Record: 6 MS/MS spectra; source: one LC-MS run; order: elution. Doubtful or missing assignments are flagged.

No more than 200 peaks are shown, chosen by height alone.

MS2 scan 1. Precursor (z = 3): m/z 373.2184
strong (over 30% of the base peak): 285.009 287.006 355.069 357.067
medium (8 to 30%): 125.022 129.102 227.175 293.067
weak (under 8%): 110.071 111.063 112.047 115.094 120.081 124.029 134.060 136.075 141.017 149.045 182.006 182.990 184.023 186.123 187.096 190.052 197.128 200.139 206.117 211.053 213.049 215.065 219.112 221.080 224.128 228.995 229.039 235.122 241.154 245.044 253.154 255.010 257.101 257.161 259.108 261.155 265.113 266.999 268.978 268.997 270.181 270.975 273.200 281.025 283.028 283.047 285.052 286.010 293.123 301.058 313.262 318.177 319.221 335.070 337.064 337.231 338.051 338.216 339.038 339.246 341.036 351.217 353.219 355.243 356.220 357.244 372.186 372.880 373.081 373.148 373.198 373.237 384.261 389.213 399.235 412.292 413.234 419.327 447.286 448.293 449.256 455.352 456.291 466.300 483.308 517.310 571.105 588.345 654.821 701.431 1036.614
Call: [+42.0106]-M[+15.9949]VKLAKAGKN
Confidence in the match: 0.90
Ions assigned:
ion	m/z
b1	190.052
y4	389.213
y3	318.177
y6	588.345
y5	517.310
y9-NH3^2	456.291
b4-CH4SO	466.300
y7	701.431
y2	261.155
y7^2	351.217
b6-H2O^2	356.220
b3-CH4SO	353.219

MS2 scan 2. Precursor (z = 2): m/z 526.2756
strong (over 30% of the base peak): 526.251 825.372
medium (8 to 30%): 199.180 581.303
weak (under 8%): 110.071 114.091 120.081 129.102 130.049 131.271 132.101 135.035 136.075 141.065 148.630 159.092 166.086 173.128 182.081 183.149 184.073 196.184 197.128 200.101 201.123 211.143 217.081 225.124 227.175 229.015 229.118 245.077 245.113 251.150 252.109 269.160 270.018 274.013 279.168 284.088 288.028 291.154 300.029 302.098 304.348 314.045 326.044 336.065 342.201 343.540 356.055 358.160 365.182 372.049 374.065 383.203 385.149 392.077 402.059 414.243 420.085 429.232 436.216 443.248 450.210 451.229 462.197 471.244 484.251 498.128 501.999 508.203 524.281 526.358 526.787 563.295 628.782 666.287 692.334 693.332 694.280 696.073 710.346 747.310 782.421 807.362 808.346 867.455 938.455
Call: LLDEPTNHL
Confidence in the match: 0.50
Next best: ILDEPTNHL [0.50]
The I/L forms fit the peaks equally well.
Ions assigned, assuming the first:
ion	m/z
y7	825.372
a2	199.180
y5	581.303
b2	227.175
y8	938.455
y6-H2O	692.334
b3	342.201
y6	710.346
y7-NH3	808.346
y7-H2O	807.362
y2	269.160
y5-H2O	563.295
internal DE	245.077
b4	471.244
internal PTNH	450.210
y3	383.203
internal LDE	358.160
y4	484.251
a4	443.248
internal LD	229.118
Imm-H	110.071
y5^2	291.154
internal DE-CO	217.081
internal LD-CO	201.123
y1-H2O	114.091
y2-H2O	251.150
internal NH	252.109
y1	132.101
y6-H2O 13C	693.332

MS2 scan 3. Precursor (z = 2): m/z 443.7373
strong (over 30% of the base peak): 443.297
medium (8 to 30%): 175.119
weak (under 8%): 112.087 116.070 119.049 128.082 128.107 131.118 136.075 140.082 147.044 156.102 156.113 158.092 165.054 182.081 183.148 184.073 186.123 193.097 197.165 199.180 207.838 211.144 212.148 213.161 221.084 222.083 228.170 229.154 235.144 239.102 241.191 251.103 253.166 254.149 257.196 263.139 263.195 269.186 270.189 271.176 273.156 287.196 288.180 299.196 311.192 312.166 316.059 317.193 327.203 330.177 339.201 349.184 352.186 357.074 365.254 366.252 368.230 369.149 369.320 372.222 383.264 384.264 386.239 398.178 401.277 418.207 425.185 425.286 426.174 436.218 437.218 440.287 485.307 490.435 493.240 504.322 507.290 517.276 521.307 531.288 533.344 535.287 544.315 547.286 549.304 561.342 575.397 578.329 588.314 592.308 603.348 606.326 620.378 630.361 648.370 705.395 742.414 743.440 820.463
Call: SGKYVLGY
Confidence in the match: 0.99
Ions assigned:
ion	m/z
y1	182.081
y2	239.102
Imm-Y	136.075
b5	535.287
b6	648.370
b7	705.395
a6	620.378
b4	436.218
b4-H2O	418.207
a5	507.290
b3	273.156
y3	352.186
internal GKY	349.184
b6-H2O	630.361
y6	742.414
b5-H2O	517.276
b4 13C	437.218

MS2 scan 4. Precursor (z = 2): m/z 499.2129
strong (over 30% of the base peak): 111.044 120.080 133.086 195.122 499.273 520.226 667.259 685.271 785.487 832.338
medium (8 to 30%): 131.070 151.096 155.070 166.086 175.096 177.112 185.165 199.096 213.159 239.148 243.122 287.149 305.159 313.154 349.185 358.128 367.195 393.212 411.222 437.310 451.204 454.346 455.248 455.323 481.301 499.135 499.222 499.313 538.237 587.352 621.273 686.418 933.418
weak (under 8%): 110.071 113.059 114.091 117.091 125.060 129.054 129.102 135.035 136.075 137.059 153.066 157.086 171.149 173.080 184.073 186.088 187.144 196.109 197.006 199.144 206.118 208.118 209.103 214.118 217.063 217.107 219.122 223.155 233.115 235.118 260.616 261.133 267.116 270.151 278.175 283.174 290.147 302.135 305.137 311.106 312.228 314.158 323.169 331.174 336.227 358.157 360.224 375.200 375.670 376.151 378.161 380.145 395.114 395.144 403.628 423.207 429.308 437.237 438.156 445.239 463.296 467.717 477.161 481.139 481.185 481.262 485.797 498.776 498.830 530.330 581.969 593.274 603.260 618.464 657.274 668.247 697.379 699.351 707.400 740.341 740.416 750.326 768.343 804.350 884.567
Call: HANGASM[+15.9949]FF
Confidence in the match: 0.99
Ions assigned:
ion	m/z
Imm-F	120.080
b7	685.271
b7-H2O	667.259
b6-H2O	520.226
b8	832.338
y2	313.154
y1	166.086
b5	451.204
b6	538.237
b7-CH4SO	621.273
b6-H2O^2	260.616
b2	209.103
b7-NH3	668.247
b8-CH4SO	768.343
Imm-H	110.071
b3-H2O	305.137
a5	423.207
y6-H2O	657.274
y2 13C	314.158

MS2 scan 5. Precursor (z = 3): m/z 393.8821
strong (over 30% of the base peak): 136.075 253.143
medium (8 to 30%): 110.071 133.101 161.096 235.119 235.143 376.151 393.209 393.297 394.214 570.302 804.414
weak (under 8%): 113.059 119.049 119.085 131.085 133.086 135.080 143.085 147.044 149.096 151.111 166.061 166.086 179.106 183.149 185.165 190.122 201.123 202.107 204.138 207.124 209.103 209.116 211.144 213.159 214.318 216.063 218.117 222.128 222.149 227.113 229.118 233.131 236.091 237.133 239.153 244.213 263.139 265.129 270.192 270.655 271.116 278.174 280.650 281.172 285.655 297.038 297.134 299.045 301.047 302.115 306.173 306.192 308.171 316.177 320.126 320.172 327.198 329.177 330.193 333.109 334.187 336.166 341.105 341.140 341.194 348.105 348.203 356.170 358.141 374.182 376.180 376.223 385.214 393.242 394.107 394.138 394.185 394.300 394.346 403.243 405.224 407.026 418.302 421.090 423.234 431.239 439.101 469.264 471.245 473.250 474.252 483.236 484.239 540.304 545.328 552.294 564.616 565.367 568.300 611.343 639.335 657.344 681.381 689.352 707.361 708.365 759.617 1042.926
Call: YVIPHPVHAF
Confidence in the match: 0.99
Ions assigned:
ion	m/z
Imm-Y	136.075
y5	570.302
a2	235.143
y7	804.414
Imm-H	110.071
y3	374.182
internal PHPVH	568.300
y6	707.361
y1	166.086
internal HPV	334.187
internal PVHA	405.224
y4	473.250
b2	263.139
internal PHPV	431.239
internal HPVH	471.245
internal PHPVHA	639.335
internal IPH	348.203
y3-H2O	356.170
b3	376.223
y5^2	285.655
internal VHA	308.171
y4 13C	474.252
y6 13C	708.365

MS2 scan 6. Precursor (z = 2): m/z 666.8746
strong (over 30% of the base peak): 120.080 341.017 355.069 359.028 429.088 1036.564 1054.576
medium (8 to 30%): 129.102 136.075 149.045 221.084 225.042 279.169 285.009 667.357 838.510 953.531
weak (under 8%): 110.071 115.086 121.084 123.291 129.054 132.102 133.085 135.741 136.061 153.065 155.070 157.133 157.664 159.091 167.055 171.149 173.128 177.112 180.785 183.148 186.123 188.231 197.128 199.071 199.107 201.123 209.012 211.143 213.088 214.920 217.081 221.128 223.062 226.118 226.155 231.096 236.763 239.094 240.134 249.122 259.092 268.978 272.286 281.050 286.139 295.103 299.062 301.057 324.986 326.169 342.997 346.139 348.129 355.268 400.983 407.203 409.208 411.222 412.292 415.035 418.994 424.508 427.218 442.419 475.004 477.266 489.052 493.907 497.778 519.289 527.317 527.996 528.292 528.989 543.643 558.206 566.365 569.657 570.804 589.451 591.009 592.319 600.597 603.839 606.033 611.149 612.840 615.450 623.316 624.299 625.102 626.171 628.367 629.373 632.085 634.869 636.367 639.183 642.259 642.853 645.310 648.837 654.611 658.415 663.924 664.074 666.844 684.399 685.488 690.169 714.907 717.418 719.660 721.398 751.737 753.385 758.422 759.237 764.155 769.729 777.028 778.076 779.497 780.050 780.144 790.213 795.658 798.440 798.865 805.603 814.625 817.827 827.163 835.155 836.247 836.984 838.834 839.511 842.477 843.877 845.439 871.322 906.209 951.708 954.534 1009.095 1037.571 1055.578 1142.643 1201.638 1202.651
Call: KLIGDTPIDTFL
Confidence in the match: 0.99
Ions assigned:
ion	m/z
b10	1054.576
Imm-F	120.080
b10-H2O	1036.564
b9	953.531
b8	838.510
y2	279.169
b6	628.367
b11 13C	1202.651
b11	1201.638
b10 13C	1055.578
internal DTPI	427.218
internal PID	326.169
b5	527.317
b10-H2O 13C	1037.571
y1	132.102
b8 13C	839.511
b3	355.268
b9^2	477.266
internal IGD	286.139
b11-H2O^2	592.319
b4	412.292
b9 13C	954.534
Imm-F 13C	121.084
b6 13C	629.373

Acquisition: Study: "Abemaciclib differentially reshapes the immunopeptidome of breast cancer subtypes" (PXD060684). The sample under study is from Homo sapiens. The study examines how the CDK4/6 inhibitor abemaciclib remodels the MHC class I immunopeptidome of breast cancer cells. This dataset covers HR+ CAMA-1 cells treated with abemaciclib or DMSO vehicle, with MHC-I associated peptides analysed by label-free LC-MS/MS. Conditions of this sample: strain: CAMA-1; material: cell line; health: breast adenocarcinoma (HR+); treatment: abemaciclib. Proteolytic digestion was not part of the sample preparation. The peptides were measured on LTQ FT.